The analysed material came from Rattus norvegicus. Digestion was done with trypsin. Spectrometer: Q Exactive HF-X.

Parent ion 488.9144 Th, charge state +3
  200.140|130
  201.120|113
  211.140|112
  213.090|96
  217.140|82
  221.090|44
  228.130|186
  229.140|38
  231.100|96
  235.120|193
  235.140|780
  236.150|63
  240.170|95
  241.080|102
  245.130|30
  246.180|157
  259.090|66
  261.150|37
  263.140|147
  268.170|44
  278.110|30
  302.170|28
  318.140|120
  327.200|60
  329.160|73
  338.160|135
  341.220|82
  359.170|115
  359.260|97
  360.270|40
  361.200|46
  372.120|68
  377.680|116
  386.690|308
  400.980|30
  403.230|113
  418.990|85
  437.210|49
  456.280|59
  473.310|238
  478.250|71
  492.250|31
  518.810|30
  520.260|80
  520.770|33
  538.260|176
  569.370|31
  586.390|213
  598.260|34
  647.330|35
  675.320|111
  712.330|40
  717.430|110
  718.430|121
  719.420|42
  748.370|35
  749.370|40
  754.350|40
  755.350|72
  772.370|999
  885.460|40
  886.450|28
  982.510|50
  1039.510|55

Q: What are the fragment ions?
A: 772.37 = y6, 235.14 = a2, 386.69 = y6 2+, 235.12 = int. PH, 538.26 = y4, 263.14 = b2, 338.16 = y5 2+, 377.68 = y6-H2O 2+, 675.32 = y5, 520.26 = y9 2+, 329.16 = y5-H2O 2+, 755.35 = y6-NH3, 982.51 = y8, 437.21 = y3, 221.09 = int. YG, 754.35 = y6-H2O, 885.46 = y7, 598.26 = int. PHTFD, 245.13 = b2-H2O

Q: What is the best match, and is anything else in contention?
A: YVYGPIPHTFDR - 99%

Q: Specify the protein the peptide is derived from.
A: Cytochrome c oxidase subunit 4 isoform 1, mitochondrial (Cox4i1, P10888), residues 124 to 135 (shared; other genes: 1).

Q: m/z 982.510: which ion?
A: m/z 982.510 is identified as y8, representing the last 8 residues (PIPHTFDR), charge 1+.

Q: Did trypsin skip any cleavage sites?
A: Zero.

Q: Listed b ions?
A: b2.